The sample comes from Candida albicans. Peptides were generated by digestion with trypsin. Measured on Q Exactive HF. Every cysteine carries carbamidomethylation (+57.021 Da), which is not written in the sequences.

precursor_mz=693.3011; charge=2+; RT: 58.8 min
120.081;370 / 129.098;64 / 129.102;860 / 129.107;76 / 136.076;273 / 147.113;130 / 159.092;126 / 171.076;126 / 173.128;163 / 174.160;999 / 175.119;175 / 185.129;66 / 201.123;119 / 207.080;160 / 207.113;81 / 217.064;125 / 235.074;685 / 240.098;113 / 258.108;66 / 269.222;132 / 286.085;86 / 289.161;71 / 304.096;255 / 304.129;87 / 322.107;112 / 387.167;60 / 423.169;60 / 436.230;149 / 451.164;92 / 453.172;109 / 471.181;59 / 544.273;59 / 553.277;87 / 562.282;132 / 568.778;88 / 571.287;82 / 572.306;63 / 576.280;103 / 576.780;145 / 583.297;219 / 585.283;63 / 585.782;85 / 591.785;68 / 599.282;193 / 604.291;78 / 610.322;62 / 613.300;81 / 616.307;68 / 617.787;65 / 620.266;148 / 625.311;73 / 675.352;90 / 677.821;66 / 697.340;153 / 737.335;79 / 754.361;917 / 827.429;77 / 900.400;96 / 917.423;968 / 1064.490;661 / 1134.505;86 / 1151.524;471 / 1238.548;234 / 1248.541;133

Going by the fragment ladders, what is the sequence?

The 2+ precursor ion, m/z 693.3011, has neutral mass 1384.588 Da.

y fragments, read from the C-terminus, starting with one water and one proton (19.018):
y1 175.119: +156.101 = R
y2 289.161: +114.042 = N
y3 436.230: +147.069 = F
y4 583.297: +147.067 = F
y5 697.340: +114.043 = N
y6 754.361: +57.021 = G
y7 917.423: +163.062 = Y
y8 1064.490: +147.067 = F
y9 1151.524: +87.034 = S
y10 1238.548: +87.024 = S
From the final y ion to the full peptide (MH+): 147.05 = M(+15.99)

b ladder as read from the N-terminus, with a proton (1.007) as the base:
b2 235.074: +234.067 = a gap that may be M(+15.99) + S (this step gives no order)
b3 322.107: +87.033 = S

The matched peptide is M(ox)SSFYGNFFNR, calculated mass 1384.587 Da.

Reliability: 0.99
Marked peaks:
917.42 → y7
754.36 → y6
235.07 → b2
1064.49 → y8
1151.52 → y9
120.08 → imm(F)
136.08 → imm(Y)
304.10 → b3-H2O
1238.55 → y10
583.30 → y4
175.12 → y1
207.08 → a2
697.34 → y5
436.23 → y3
171.08 → b2-CH4SO
217.06 → b2-H2O
322.11 → b3
900.40 → y7-NH3
451.16 → b4-H2O
1134.51 → y9-NH3
737.34 → y6-NH3
289.16 → y2
258.11 → b3-CH4SO